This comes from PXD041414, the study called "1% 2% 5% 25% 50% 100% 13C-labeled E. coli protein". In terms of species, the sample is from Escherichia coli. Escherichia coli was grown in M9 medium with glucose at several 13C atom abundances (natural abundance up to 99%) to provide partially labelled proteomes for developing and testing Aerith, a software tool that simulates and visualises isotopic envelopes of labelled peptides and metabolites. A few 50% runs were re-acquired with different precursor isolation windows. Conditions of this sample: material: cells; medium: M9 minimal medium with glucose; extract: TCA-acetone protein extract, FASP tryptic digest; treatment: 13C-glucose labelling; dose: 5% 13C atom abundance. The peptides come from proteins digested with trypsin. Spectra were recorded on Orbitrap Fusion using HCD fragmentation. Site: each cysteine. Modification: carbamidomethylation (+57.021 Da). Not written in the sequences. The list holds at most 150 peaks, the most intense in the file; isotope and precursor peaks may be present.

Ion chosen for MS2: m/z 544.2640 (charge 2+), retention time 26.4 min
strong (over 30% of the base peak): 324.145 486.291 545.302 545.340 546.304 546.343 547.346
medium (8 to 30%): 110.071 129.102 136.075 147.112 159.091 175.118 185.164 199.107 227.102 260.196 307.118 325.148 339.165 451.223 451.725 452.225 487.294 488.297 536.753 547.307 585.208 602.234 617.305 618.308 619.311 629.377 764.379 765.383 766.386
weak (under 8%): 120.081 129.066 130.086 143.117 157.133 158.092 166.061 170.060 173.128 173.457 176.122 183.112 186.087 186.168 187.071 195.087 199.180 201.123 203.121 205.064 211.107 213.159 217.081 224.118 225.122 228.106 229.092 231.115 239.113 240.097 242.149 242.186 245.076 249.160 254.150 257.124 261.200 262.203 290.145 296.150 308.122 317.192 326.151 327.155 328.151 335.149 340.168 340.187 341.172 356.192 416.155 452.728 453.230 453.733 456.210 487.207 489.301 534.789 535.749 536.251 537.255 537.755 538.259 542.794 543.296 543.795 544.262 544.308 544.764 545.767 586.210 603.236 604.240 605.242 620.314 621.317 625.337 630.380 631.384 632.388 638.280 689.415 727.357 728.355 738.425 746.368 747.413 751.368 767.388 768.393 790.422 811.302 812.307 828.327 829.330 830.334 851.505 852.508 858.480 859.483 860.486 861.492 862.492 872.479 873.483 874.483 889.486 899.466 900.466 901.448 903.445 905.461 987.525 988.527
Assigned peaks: 110.071: imm(H), 129.102: y1-H2O, 130.086: y1-NH3, 136.075: imm(Y), 147.112: y1, 159.091: imm(W), 242.186: y2-H2O, 260.196: y2, 261.200: y2 isotope, 296.150: a2, 324.145: b2, 325.148: b2 isotope, 326.151: b2 2nd isotope, 340.187: int(PEL), 416.155: int(HYD), 451.223: y7(2+), 451.725: y7(2+) isotope, 452.225: y7(2+) 2nd isotope, 452.728: y7(2+) 3rd isotope, 486.291: y4, 487.207: b3, 487.294: y4 isotope, 535.749: parent-NH3(2+), 536.251: parent-NH3(2+) isotope, 536.753: parent-NH3(2+) 2nd isotope, 537.255: parent-NH3(2+) 3rd isotope, 544.262: parent(2+), 544.764: parent(2+) isotope, 602.234: b4, 603.236: b4 isotope, 746.368: y6-H2O, 764.379: y6, 765.383: y6 isotope, 766.386: y6 2nd isotope, 767.388: y6 3rd isotope, 828.327: b6, 829.330: b6 isotope
Putative IDs:
#1 WHYDPELK - 0.99
Mods: none; Elemental formula: C52H70N12O14; Theoretical neutral mass: 1086.5134 Da; Mass error: +0.0 ppm; Bond coverage: 6 of 7; Protein: Quinoprotein glucose dehydrogenase (gcd, P15877); Stretches of unproven order: P5-E6